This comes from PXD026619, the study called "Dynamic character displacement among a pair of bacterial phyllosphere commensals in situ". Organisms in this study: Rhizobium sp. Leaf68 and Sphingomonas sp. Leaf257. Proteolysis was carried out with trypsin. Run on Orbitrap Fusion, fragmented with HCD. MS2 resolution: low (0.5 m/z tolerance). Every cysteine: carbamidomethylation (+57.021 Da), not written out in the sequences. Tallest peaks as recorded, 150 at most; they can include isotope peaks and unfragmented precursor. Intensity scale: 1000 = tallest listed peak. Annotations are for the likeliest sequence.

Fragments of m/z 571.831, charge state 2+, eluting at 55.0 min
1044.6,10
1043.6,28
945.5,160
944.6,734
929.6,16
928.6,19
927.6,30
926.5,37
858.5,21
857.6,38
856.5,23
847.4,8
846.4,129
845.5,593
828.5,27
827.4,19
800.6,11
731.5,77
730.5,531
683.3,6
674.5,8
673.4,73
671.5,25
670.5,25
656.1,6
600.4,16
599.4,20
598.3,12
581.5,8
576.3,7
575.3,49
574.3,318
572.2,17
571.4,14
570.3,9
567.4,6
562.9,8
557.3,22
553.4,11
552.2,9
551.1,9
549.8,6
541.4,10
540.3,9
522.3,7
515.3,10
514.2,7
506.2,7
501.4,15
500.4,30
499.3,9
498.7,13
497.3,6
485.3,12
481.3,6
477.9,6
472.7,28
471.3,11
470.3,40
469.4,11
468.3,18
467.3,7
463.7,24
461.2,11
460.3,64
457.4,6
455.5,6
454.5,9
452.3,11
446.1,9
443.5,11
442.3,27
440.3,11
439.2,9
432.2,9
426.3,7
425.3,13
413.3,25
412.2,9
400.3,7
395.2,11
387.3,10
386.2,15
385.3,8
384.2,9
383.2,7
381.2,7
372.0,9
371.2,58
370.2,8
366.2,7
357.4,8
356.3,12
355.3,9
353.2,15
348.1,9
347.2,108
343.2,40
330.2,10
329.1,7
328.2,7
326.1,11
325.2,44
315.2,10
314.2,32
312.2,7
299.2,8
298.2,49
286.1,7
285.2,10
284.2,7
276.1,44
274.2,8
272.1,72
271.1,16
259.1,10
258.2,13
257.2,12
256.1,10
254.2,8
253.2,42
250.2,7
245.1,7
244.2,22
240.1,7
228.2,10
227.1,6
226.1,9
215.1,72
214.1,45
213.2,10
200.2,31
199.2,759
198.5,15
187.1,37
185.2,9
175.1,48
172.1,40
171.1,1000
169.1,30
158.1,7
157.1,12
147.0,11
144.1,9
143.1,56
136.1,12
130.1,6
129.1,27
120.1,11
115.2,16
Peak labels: 175.1 (y1 +R), 276.1 (y2 +T), 347.2 (y3 +A), 460.3 (y4 +I), 574.3 (y5 +N), 673.4 (y6 +V), 730.5 (y7 +G), 845.5 (y8 +D), 944.6 (y9 +V), 1043.6 (y10 +V), 199.2 (b2 +VV), 298.2 (b3 +V), 413.3 (b4 +D), 470.3 (b5 +G), 557.3 (y5-NH3), 828.5 (y8-NH3), 926.5 (y9-H2O), 171.1 (a2), 461.2 (y4 M+1), 471.3 (b5 M+1), 575.3 (y5 M+1), 674.5 (y6 M+1), 731.5 (y7 M+1), 846.4 (y8 M+1), 945.5 (y9 M+1), 1044.6 (y10 M+1)
Match: VVVDGVNIATR
Estimated confidence: confident
Alternative assignments: -
Cleavages seen: 10 of 10 | From protein: 50S ribosomal protein L24 (rplX, A0ABU5LVU4) | Location: 36-46 | Neutral mass: 1141.647 Da | Order taken from the database: none